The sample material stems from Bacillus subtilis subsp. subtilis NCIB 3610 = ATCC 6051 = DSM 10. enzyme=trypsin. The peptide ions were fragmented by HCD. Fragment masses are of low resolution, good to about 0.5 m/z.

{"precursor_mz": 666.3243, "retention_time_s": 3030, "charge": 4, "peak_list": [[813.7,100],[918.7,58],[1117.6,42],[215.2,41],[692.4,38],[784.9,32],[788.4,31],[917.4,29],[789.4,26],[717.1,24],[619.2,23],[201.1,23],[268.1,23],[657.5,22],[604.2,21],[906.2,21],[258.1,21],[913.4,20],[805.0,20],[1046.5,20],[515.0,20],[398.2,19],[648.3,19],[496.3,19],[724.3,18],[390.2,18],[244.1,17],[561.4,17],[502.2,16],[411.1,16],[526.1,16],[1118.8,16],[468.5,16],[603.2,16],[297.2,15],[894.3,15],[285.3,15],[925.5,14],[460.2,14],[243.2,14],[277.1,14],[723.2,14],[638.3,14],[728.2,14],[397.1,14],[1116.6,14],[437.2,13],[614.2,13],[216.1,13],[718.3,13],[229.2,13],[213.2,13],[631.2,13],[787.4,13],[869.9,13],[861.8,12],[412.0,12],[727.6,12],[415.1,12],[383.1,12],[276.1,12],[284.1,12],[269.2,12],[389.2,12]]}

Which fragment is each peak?
437.2 [y3 +FDR] | 692.4 [y11++] | 784.9 [y13++ +NA] | 813.7 [y14++ +G] | 869.9 [y15++ +L] | 913.4 [y16++ +S] | 723.2 [y19+++ +PML] | 201.1 [b2 +VT] | 496.3 [b5 +HGT] | 297.2 [b6++ +P] | 724.3 [b7 +M]

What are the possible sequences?
VTHGTPMLSLGNAFNADDLRDFDR [confident, 99%]

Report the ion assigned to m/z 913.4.
The ion y16++ accounts for m/z 913.4: the last 16 residues (SLGNAFNADDLRDFDR), charge 2+.

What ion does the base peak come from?
Assignment for m/z 813.7: y14++, i.e. the last 14 residues (GNAFNADDLRDFDR), charge 2+.

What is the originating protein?
DNA ligase (ligA, O31498), residues 75 to 98.